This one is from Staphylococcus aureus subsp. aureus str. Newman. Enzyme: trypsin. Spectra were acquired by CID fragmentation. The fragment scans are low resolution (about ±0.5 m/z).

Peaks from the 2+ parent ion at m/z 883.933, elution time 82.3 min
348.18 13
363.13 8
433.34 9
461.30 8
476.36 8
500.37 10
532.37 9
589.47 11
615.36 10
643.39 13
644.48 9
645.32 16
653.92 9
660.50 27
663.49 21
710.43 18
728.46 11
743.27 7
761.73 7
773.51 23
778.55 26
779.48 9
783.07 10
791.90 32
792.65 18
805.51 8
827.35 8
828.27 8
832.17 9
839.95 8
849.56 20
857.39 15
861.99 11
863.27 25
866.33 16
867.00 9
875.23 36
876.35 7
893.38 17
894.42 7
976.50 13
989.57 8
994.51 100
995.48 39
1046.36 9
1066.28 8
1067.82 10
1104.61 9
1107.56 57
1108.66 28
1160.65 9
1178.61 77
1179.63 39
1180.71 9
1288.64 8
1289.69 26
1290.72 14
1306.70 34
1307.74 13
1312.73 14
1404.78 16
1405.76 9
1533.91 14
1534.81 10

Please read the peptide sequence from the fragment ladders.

The 2+ precursor at m/z 883.933 corresponds to a neutral mass of 1765.851 Da.

y series from the C-terminal end, starting value H2O + H+ (19.018):
y ion 500.37: +481.35 = a gap of unknown composition
y ion 663.49: +163.12 = Y
y ion 778.55: +115.06 = D
y ion 893.38: +114.83 = D
y ion 994.51: +101.13 = T
y ion 1107.56: +113.05 = L/I
y ion 1178.61: +71.05 = A
y ion 1306.70: +128.09 = K/Q
Last y ion to MH+: 460.16 = a gap of unknown composition

From the N-terminus, the b series, with one proton (1.007) as its origin:
b ion 348.18: +347.17 = a gap of unknown composition
b ion 461.30: +113.12 = L/I
b ion 589.47: +128.17 = K/Q
b ion 660.50: +71.03 = A
b ion 773.51: +113.01 = L/I
b ion 989.57: +216.06 = a gap, perhaps D + T, or E + S
b ion 1104.61: +115.04 = D
b ion 1404.78: +300.17 = a gap, perhaps H + Y, or N + W
b ion 1533.91: +129.13 = E
Remaining mass between the last b ion and MH+ - H2O: 214.94 = a gap, perhaps K/Q + S, or N + T

The complement of y 500.37 lies 137.28 from b 1404.78: H

Reading, N- to C-terminus: (347.17 Da)L(K/Q)ALTDDYHE(214.94 Da) (unresolved stretches are given as masses). Read L as L or I.

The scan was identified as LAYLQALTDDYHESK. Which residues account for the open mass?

The gap of 347.17 is LAY, calculated 347.185.
The gap of 214.94 is SK, calculated 215.127.
The whole peptide comes to 1765.852 Da, against 1765.851 measured.

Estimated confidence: 0.99
Peak assignments:
ion	m/z
b3	348.18
a4	433.34
b4	461.30
y4	500.37
b5	589.47
b6-NH3	643.39
y11++	653.92
b6	660.50
y5	663.49
y12++	710.43
b7	773.51
y6	778.55
y6 iso1	779.48
y13++	791.90
prec-H2O++	875.23
y7	893.38
y7 iso1	894.42
y8-H2O	976.50
b9	989.57
y8	994.51
y8 iso1	995.48
b10	1104.61
y9	1107.56
y9 iso1	1108.66
y10-H2O	1160.65
y10	1178.61
y10 iso1	1179.63
y11-H2O	1288.64
y11-NH3	1289.69
y11-NH3 iso1	1290.72
y11	1306.70
y11 iso1	1307.74
b12	1404.78
b12 iso1	1405.76
b13	1533.91
b13 iso1	1534.81